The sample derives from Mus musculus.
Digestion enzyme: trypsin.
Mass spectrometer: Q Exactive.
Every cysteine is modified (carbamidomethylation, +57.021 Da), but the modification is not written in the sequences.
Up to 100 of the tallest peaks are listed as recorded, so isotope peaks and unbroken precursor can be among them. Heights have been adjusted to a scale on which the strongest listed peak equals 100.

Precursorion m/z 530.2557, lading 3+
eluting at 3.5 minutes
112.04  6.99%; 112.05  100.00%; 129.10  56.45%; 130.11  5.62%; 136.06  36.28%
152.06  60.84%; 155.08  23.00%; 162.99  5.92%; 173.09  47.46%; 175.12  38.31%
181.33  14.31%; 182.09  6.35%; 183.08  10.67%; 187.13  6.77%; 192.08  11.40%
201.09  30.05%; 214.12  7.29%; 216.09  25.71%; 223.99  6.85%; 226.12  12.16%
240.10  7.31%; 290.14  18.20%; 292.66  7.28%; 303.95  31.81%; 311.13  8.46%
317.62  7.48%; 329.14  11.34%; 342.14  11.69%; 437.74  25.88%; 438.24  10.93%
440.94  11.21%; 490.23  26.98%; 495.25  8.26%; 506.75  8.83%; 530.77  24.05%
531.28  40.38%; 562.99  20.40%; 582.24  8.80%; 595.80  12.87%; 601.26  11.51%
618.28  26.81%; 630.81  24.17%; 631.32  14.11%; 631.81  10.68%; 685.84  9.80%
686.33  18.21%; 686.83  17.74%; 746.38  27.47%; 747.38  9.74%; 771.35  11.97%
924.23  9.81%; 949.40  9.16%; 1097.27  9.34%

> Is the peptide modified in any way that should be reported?
No.

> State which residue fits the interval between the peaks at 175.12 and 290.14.
The residue matching the gap of 115.02 is aspartate (D), residue mass 115.03.

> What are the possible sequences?
- AEQAEADKKQAEDR (0.99)

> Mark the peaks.
173.09,a2
175.12,y1
201.09,b2
746.38,y6
490.23,y4
618.28,y5
437.74,y7^2
630.81,y11^2
290.14,y2
631.32,y11^2 M+1
329.14,b3
438.24,y7^2 M+1
631.81,y11^2 M+2
183.08,b2-H2O
685.84,y12-H2O^2
747.38,y6 M+1
311.13,b3-H2O
495.25,y8^2

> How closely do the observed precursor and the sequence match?
The mass error is -2.3 ppm, as the calculated m/z is 530.2569.

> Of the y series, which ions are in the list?
y1, y2, y4, y5, y6, y7, y8 and y11.

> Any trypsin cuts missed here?
Total missed: 2 (after K8 and K9).

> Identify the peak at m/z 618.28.
Ion: y5. m/z: 618.28. Corresponds to the last 5 residues (QAEDR), charge 1+.